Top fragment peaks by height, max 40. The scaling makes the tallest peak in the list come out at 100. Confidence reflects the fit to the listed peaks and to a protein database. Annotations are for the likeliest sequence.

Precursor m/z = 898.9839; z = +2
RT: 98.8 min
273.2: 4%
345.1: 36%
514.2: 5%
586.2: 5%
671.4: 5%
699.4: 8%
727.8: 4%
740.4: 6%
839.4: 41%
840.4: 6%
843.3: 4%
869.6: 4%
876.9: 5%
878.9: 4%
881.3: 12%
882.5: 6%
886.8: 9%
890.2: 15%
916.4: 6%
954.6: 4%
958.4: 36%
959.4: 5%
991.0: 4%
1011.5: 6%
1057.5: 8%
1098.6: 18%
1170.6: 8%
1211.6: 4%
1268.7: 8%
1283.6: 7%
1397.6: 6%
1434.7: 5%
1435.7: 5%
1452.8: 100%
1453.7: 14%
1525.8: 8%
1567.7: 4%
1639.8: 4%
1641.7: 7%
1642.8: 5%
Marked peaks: 514.2 is y5 | 740.4 is y7 | 839.4 is y8 | 954.6 is y9 | 1011.5 is y10 | 1098.6 is y11 | 1211.6 is y12 | 1268.7 is y13 | 1452.8 is y15 | 345.1 is b1 | 586.2 is b4 | 699.4 is b5 | 843.3 is b7 | 958.4 is b8 | 1057.5 is b9 | 1170.6 is b10 | 1283.6 is b11 | 1397.6 is b12 | 1525.8 is b14 | 1434.7 is y15-H2O | 1435.7 is y15-NH3 | 671.4 is a5 | 890.2 is precursor-H2O++ | 840.4 is y8 isotope | 959.4 is b8 isotope | 1453.7 is y15 isotope
Candidate peptides:
  (tmt)-DPSGLSGDVLINGAPR [near certain, 99%]
PTMs: a TMT 6/10/11-plex tag on the N-terminus
Formula: C74[13C]4H130N21[15N]O26
Calculated monoisotopic mass: 1795.9631 Da
Share of listed intensity explained: 83%
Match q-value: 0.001
Protein: Broad substrate specificity ATP-binding cassette transporter ABCG2 (ABCG2, Q9UNQ0)
Protein positions: 98-113
Organism: Homo sapiens

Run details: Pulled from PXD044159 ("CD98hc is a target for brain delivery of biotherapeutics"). The specimen is from Homo sapiens. Enzymatic digestion was performed using trypsin. Fragmentation: CID; instrument: Orbitrap Fusion. Expect fragment mass errors of up to 0.5 m/z.